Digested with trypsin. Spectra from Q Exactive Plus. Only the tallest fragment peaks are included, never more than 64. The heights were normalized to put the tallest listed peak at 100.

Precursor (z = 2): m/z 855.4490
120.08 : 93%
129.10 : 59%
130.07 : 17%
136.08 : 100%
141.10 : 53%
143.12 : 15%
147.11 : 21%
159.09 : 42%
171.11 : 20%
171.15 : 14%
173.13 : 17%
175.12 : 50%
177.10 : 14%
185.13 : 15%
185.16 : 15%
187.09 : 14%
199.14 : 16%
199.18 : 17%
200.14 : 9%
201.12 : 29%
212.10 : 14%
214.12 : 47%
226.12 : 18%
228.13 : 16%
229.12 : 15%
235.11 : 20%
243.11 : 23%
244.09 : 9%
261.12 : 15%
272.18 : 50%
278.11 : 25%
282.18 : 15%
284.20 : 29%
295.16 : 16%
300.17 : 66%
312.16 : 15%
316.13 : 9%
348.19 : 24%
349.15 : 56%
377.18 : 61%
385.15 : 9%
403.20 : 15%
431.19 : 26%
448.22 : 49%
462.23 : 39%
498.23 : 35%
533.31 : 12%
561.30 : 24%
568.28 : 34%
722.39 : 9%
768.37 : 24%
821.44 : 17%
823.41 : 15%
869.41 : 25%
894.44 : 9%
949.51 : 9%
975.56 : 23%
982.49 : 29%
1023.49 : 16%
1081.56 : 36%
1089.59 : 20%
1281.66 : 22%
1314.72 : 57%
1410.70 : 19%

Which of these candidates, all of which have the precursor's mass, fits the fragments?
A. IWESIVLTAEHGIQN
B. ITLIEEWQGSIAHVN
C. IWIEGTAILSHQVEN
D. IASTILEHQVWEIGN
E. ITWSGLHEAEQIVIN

Select A (IWESIVLTAEHGIQN). The counts of b and y ions that match are 8 for A, 0 for B, 2 for C, 2 for D and 0 for E.

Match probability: 99%
Peaks accounted for: 159.09 W immonium, 243.11 y2-H2O, 244.09 y2-NH3, 261.12 y2, 272.18 a2, 300.17 b2, 498.23 b4-H2O, 568.28 y5, 768.37 y7, 869.41 y8, 982.49 y9, 1081.56 y10, 1410.70 y13